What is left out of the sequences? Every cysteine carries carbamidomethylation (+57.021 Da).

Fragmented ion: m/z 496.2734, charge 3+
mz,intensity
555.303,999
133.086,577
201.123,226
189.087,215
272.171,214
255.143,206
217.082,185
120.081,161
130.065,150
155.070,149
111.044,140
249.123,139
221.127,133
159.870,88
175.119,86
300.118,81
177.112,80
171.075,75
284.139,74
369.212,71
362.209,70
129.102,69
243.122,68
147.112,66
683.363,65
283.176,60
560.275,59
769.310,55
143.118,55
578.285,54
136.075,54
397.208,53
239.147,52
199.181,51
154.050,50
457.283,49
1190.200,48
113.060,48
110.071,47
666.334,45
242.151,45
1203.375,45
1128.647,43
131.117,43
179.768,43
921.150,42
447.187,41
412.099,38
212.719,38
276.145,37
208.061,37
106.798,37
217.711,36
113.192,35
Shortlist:
1. SETFLLLQPWPR [0.99]
Precursor mass error: +0.2 ppm
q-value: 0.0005
Source protein: Transmembrane protein 132A (TMEM132A, Q24JP5)
Species: Homo sapiens
Order not shown by the fragments: S1-E2, T3-L5, P9-W10
Identified fragments:
175.119,y(1)
272.171,y(2)
555.303,y(4)
683.363,y(5)
217.082,b(2)
578.285,b(5)
255.143,y(2)-17
666.334,y(5)-17
300.118,b(3)-18
447.187,b(4)-18
560.275,b(5)-18
189.087,a(2)
221.127,TF-28 internal
242.151,LQ internal
249.123,TF internal
284.139,PW internal
362.209,TFL internal
120.081,F immonium

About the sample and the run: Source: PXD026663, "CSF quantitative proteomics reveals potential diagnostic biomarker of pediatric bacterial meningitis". Sampled organism(s): Homo sapiens. enzyme=trypsin. The instrument used was Q Exactive. Fragment peaks have been charge-reduced to 1+ wherever their charge could be determined.